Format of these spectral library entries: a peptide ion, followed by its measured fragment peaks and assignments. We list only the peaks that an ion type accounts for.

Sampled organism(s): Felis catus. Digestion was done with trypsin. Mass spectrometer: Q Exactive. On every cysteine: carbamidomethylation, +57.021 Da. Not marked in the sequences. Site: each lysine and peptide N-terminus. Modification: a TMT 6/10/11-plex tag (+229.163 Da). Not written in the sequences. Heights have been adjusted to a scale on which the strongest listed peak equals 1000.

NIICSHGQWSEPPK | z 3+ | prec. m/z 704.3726
230.17 1000 (intact tag)
376.27 483 (y1)
473.33 319 (y2)
110.07 316 (immonium H)
570.37 303 (b3)
570.29 173 (b8++)
237.17 100 (y2++)
133.04 98 (immonium C(cam))
102.06 97 (immonium E)
817.44 83 (b5)
457.30 65 (b2)
344.21 62 (b1)
730.40 50 (b4)
ID confidence: high, 99%

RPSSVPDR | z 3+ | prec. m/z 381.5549
175.12 1000 (y1)
387.20 375 (y3)
230.17 350 (intact tag)
484.77 207 (b7++)
158.09 138 (y1-NH3)
640.36 137 (b4-NH3)
378.74 125 (b5++)
329.20 102 (b4++)
112.09 94 (immonium R-NH3)
553.33 91 (b3-NH3)
370.17 71 (y3-NH3)
194.10 66 (y3++)
193.64 65 (b1++)
ID confidence: fairly high, 95%

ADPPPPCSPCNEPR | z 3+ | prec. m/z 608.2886
513.29 1000 (b3)
416.23 718 (b2)
1116.46 280 (y9)
272.17 264 (y2)
772.34 190 (y6)
230.17 158 (intact tag)
859.37 97 (y7)
175.12 80 (y1)
1019.40 76 (y8)
1213.51 71 (y10)
386.67 61 (y6++)
255.15 54 (y2-NH3)
301.21 52 (b1)
675.29 52 (y5)
258.09 47 (int. PC)
273.21 44 (a1)
230.10 43 (int. PC-CO)
501.18 40 (int. PCNE)
610.34 37 (b4)
133.04 34 (immonium C(cam))
158.09 26 (y1-NH3)
372.13 25 (int. PCN)
ID confidence: high, 99%

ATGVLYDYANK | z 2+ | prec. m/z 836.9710
230.17 1000 (intact tag)
376.28 287 (y1)
558.35 207 (b4)
724.42 198 (y4)
136.08 190 (immonium Y)
949.52 186 (b7)
301.21 182 (b1)
459.27 153 (b3)
671.43 145 (b5)
490.32 110 (y2)
1002.51 110 (y6)
273.21 100 (a1)
530.35 98 (a4)
828.46 98 (precursor-NH3++)
402.26 76 (b2)
1115.59 76 (y7)
839.44 75 (y5)
ID confidence: high, 99%